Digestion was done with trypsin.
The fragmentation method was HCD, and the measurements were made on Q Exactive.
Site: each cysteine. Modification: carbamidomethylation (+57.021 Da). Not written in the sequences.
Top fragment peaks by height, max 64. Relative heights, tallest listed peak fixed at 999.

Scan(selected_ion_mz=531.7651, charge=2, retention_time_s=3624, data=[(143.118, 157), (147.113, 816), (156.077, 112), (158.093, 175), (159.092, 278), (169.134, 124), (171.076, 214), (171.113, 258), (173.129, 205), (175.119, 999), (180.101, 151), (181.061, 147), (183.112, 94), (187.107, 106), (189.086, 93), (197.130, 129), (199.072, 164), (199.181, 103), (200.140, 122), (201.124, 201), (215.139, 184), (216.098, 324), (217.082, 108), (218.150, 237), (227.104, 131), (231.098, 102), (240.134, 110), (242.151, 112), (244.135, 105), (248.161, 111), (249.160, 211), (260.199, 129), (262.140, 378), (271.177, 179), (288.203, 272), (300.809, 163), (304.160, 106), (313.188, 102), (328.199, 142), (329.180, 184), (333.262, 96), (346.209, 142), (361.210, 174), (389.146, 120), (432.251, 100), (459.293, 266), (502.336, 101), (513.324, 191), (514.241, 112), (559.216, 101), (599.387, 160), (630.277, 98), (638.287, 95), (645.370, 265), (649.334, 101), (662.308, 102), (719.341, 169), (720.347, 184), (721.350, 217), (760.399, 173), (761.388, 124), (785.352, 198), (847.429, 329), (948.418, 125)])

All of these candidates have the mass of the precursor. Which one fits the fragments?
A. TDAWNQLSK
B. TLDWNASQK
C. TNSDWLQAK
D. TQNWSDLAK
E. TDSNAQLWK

Best fit: C
For the b and y ions, the match counts are 2 for A, 3 for B, 8 for C, 2 for D and 3 for E.

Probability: 0.99
Marked peaks: 147.113 [y1], 218.150 [y2], 346.209 [y3], 459.293 [y4], 645.370 [y5], 760.399 [y6], 847.429 [y7], 216.098 [b2], 200.140 [y2-H2O], 201.124 [y2-NH3], 328.199 [y3-H2O], 329.180 [y3-NH3], 199.072 [b2-NH3], 313.188 [int LQA], 389.146 [int SDW], 159.092 [immonium W]